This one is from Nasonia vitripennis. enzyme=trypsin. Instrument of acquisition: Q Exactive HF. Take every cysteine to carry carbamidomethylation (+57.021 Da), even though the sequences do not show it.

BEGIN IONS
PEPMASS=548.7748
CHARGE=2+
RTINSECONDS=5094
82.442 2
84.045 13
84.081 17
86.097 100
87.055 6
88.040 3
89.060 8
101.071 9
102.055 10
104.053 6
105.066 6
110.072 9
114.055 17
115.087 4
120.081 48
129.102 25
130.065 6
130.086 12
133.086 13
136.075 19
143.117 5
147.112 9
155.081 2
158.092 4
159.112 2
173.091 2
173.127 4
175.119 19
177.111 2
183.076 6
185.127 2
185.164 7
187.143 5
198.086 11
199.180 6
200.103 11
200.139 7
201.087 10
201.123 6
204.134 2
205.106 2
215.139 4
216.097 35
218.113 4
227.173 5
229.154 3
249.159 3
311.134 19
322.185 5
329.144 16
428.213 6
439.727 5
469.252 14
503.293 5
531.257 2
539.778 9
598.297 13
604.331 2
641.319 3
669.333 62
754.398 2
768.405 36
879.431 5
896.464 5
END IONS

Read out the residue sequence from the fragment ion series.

Precursor record: m/z 548.7748 | charge 2+ | neutral mass 1095.535 Da.

y series from the C-terminal end, starting value H2O + H+ (19.018):
y1 175.119: +156.101 = R
y2 322.185: +147.066 = F
y3 469.252: +147.067 = F
y4 598.297: +129.045 = E
y5 669.333: +71.036 = A
y6 768.405: +99.072 = V
y7 896.464: +128.059 = Q
How far from the last y ion to MH+? 200.08 = maybe A + E; order not shown

The b series is read from the N-terminus and starts from a proton (1.007):
b1 114.055: +113.048 = A with the terminal +42.01
b2 201.087: +87.032 = S
b3 329.144: +128.057 = Q
b4 428.213: +99.069 = V

Peptide: (ac)-ASQVAEFFR | calculated mass: 1095.535 Da.

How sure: almost certain
Assigned peaks: y5 = 669.33, imm(F) = 120.08, y6 = 768.41, int(SQ) = 216.10, b3-18 = 311.13, y1 = 175.12, b1 = 114.06, b3 = 329.14, y3 = 469.25, y4 = 598.30, imm(E-18) = 84.05, int(SQ-18) = 198.09, b2 = 201.09, imm(E) = 102.06, prec-18^2 = 539.78, imm(Q) = 101.07, b4 = 428.21, b2-18 = 183.08, y7-18^2 = 439.73, y7-17 = 879.43, y2 = 322.19, y7 = 896.46, y1-17 = 158.09, a2 = 173.09